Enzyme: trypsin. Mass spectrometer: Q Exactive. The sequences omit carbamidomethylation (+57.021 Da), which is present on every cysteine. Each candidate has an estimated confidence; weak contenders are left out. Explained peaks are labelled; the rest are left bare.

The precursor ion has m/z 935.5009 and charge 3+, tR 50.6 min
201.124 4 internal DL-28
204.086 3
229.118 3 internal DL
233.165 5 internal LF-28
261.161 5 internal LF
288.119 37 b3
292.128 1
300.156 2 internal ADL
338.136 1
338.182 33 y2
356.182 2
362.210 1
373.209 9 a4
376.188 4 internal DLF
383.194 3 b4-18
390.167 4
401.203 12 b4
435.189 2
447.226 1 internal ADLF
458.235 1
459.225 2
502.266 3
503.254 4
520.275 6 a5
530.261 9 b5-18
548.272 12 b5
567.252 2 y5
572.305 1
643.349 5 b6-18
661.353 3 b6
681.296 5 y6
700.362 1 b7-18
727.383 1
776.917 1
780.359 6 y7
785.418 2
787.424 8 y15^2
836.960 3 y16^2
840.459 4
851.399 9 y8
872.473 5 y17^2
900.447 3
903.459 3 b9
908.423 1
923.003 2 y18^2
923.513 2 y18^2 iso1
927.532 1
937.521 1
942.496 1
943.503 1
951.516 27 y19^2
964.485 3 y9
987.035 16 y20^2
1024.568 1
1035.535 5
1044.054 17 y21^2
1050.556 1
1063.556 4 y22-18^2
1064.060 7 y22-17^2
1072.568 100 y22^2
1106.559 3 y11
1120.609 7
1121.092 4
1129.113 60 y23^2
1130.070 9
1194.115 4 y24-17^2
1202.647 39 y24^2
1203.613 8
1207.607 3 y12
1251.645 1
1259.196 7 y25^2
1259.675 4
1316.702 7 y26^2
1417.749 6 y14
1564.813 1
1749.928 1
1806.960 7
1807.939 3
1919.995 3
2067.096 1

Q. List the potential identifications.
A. TADLFLGNAGTAVRPLTAALAVNGGDYR (99%)